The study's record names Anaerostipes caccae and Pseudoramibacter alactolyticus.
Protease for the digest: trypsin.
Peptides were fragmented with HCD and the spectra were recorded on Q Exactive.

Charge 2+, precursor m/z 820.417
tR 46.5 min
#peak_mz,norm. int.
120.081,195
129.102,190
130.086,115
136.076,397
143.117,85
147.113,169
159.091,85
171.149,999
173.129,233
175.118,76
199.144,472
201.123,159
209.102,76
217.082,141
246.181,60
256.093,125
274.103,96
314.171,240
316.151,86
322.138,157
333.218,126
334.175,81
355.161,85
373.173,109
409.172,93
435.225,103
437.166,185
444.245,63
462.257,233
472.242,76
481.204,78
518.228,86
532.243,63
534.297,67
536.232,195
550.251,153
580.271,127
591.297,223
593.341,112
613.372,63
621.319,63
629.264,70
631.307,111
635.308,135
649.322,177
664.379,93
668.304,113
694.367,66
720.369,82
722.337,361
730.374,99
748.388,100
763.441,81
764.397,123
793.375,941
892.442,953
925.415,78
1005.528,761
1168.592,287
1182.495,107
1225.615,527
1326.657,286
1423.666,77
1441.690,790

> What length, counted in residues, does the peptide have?
It has 15 residues.

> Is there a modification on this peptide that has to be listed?
No modifications to list.

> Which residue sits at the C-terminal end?
Lysine, i.e. K.

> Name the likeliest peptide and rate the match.
VVDTGYLVAMEESVK
Est. probability: 0.99

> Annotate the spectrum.
mz,ion
129.10,y1-H2O
130.09,y1-NH3
136.08,immonium Y
147.11,y1
171.15,a2
199.14,b2
217.08,internal DT
246.18,y2
256.09,internal DTG-H2O
274.10,internal DTG
314.17,b3
316.15,internal VDT
322.14,internal TGY
334.18,internal GYL
373.17,internal VDTG
435.23,internal TGYL
437.17,internal DTGY
444.25,y4-H2O
462.26,y4
472.24,b5
591.30,y5
635.31,b6
722.34,y6
730.37,b7-H2O
748.39,b7
793.38,y7
892.44,y8
1005.53,y9
1168.59,y10
1225.62,y11
1326.66,y12
1423.67,y13-H2O
1441.69,y13

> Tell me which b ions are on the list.
b2, b3, b5, b6 and b7.

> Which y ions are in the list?
y1, y2, y4, y5, y6, y7, y8, y9, y10, y11, y12 and y13.